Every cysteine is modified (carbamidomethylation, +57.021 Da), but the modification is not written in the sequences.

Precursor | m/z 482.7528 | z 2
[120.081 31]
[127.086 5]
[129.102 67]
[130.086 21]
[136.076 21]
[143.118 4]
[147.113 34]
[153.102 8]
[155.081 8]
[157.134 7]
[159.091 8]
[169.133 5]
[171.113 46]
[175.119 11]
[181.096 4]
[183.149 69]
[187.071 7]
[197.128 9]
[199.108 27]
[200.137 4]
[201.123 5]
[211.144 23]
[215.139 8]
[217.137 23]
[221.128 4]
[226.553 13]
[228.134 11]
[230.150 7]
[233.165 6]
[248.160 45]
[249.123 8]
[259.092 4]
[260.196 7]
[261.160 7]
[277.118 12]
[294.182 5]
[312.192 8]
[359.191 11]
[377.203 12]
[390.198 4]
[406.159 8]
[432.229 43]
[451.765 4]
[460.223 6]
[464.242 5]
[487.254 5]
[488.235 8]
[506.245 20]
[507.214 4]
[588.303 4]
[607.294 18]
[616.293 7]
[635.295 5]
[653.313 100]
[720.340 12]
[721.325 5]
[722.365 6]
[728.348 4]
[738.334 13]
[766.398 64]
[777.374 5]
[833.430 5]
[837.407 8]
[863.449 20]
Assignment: TPIFEETK
Chance of being right: 0.99
Modifications: none
Molecular formula: C44H69N9O15
Error: -0.3 ppm
Bonds covered: 7 of 7
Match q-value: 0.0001
From protein: Histidine--tRNA ligase (hisS, H9UEH2)
Species: Fervidobacterium pennivorans
Observed mass: 963.491 Da
Interpreted peaks: y1 (147.113); y2 (248.160); y3 (377.203); y4 (506.245); y5 (653.313); y6 (766.398); y7 (863.449); y7²⁺ (432.229); b2 (199.108); b3 (312.192); b5 (588.303); y1-H2O (129.102); y1-NH3 (130.086); y2-H2O (230.150); y3-H2O (359.191); y4-H2O (488.235); b2-H2O (181.096); b3-H2O (294.182); a2 (171.113); int PI-CO (183.149); int PI (211.144); int IF-CO (233.165); int FE-CO (249.123); int EE (259.092); int IF (261.160); int FE (277.118); int FEE (406.159); int PIFE (487.254); int PIFEE (616.293); F immonium (120.081)

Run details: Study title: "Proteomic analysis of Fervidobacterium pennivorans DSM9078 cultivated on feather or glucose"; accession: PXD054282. This one is from Fervidobacterium pennivorans DSM 9078. The proteins had been digested by trypsin. The data come from Orbitrap Exploris 480.